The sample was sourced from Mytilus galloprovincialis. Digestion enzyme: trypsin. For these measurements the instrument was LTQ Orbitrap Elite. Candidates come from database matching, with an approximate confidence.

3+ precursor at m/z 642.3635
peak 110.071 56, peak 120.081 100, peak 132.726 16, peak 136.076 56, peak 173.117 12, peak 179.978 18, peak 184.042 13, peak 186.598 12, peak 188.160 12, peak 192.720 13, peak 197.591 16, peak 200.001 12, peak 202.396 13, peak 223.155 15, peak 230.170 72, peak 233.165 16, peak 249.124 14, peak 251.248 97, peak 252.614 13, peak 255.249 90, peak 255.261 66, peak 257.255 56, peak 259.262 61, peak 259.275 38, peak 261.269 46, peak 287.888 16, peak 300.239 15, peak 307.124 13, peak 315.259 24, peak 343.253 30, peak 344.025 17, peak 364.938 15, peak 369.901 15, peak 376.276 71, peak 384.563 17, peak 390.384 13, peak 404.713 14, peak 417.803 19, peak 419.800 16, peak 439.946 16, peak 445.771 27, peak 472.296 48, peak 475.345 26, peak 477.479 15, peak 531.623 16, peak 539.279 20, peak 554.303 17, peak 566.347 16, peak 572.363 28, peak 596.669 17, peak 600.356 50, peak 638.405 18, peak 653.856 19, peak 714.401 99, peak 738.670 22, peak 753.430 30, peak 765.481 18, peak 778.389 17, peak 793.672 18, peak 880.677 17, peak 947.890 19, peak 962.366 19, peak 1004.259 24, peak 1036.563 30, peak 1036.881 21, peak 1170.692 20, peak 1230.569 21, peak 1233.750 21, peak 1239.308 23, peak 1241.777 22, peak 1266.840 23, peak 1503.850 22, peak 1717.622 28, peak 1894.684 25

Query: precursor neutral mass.
The expression (m/z − 1.00728) × 3 evaluates to 1924.069 Da.

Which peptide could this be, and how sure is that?
1. [TMT6plex]-IEQNPTFLDYVK[TMT6plex] (prob. 99%)

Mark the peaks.
120.081 (imm. F) | 714.401 (b4) | 230.170 (intact tag) | 376.276 (y1) | 136.076 (imm. Y) | 600.356 (b3) | 472.296 (b2) | 753.430 (y4) | 343.253 (b1) | 572.363 (a3) | 475.345 (y2) | 315.259 (a1) | 638.405 (y3)